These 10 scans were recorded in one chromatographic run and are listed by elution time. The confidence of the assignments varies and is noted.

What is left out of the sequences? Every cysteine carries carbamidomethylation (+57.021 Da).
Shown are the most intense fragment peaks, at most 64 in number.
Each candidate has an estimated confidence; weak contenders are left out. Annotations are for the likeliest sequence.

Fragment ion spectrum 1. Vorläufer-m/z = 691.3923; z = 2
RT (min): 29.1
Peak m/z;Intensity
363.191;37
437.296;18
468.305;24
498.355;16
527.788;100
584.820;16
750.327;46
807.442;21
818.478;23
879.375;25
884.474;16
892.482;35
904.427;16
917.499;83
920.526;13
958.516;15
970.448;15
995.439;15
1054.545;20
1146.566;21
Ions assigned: 363.191 (y3 +SEK), 917.499 (y9), 527.788 (y10^2+ +H), 807.442 (b8), 920.526 (b9 +L)
Peptide candidates:
1) ITLHGDAVLVSEK	90%

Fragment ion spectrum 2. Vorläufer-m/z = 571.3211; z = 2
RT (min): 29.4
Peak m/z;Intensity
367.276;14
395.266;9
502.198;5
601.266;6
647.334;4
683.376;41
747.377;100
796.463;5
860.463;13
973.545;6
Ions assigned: 747.377 (y7), 860.463 (y8 +I), 973.545 (y9 +L), 395.266 (b4), 683.376 (y7-64), 502.198 (int. PGM[+15.9949]EA), 601.266 (int. PGM[+15.9949]EAV)
Peptide candidates:
1) APLIPGM[+15.9949]EAVK	90%

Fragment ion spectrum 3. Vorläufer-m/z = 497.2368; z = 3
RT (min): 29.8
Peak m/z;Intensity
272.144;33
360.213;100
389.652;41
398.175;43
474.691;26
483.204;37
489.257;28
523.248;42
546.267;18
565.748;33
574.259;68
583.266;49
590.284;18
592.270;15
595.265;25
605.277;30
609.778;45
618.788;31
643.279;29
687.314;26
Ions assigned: none made
Peptide candidates: not identified

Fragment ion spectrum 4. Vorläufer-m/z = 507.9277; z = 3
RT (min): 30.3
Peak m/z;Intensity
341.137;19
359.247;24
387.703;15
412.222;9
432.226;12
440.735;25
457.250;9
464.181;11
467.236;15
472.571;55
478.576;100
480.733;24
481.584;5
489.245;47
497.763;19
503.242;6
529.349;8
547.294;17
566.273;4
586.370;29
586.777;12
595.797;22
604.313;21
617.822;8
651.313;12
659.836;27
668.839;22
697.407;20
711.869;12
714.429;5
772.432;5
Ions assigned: none made
Peptide candidates: none found

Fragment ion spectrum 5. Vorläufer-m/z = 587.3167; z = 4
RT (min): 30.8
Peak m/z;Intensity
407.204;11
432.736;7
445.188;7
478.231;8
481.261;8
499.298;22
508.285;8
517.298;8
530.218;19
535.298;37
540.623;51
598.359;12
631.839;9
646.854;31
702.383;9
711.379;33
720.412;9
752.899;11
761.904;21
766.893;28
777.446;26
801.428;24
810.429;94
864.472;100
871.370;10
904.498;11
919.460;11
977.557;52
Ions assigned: 535.298 (y5), 720.412 (y7 +GK), 777.446 (y8 +G), 864.472 (y9 +S), 432.736 (y9^2+), 977.557 (y10 +L), 646.854 (y13^2+ +SDI), 711.379 (y14^2+ +E), 761.904 (y15^2+ +T), 810.429 (y16^2+ +P), 540.623 (y16^3+), 499.298 (b5), 598.359 (b6 +V), 702.383 (y14-18^2+), 752.899 (y15-18^2+), 801.428 (y16-18^2+)
Peptide candidates:
1) TQVIGVEPTESDILSGGKPGPHK	90%

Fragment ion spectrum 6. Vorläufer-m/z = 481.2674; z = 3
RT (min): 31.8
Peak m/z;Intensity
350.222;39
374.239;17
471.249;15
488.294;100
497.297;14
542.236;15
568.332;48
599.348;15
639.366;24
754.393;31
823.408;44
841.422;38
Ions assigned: 374.239 (y3 +INK), 488.294 (y4 +N), 350.222 (b3 +VLH), 497.297 (b4 +F), 568.332 (b5 +A), 639.366 (b6 +A), 754.393 (b7 +D), 841.422 (b8 +S), 471.249 (y4-17), 823.408 (b8-18)
Peptide candidates:
1) VLHFAADSININK	99%

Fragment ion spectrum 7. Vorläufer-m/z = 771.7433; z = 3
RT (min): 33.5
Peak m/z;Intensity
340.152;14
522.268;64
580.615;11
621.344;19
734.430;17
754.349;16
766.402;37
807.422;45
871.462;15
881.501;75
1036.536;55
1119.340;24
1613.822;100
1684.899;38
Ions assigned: 522.268 (y4), 621.344 (y5 +V), 734.430 (y6 +L), 881.501 (y7 +F), 1613.822 (y14), 807.422 (y14^2+), 871.462 (y15^2+ +K), 1036.536 (y19^2+), 340.152 (b3-17)
Peptide candidates:
1) QLDASGKPDSFTGKFLVPSYR	90%

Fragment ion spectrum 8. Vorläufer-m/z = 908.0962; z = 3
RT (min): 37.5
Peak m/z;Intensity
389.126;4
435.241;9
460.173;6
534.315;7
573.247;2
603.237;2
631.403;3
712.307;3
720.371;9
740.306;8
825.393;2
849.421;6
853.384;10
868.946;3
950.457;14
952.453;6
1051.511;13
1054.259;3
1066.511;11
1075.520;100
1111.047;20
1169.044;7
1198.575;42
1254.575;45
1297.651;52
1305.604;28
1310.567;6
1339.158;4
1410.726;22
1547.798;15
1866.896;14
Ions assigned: none made
Peptide candidates: not identified

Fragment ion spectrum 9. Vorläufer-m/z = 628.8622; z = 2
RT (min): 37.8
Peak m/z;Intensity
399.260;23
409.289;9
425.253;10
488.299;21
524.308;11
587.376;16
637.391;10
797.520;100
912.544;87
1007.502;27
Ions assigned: 488.299 (y4), 587.376 (y5 +V), 797.520 (y7 +PL), 399.260 (y7^2+), 912.544 (y8 +D)
Peptide candidates:
1) GSSIDPLVVLEK	90%

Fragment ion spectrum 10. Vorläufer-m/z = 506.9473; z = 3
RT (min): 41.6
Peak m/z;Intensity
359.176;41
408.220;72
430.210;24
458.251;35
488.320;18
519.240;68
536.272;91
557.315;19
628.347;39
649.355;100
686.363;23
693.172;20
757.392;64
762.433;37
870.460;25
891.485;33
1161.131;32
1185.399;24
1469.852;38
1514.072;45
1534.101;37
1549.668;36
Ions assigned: 536.272 (y5), 649.355 (y6 +I), 762.433 (y7 +L), 891.485 (y8 +E), 430.210 (b4), 628.347 (b6 +VV), 757.392 (b7 +E), 519.240 (y5-17), 557.315 (int. PNFVV)
Peptide candidates:
1) APNFVVELIQSSSK	90%

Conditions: The sample is from Arabidopsis thaliana. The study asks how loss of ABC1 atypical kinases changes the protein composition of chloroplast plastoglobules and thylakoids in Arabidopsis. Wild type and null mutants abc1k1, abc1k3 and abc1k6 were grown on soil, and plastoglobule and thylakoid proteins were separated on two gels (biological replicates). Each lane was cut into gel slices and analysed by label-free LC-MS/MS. Sample details: strain: Col-0; time: 2.5 weeks growth; medium: soil, 16 hour photoperiod. The protein sample was treated with trypsin for digestion. Spectra from Q Exactive.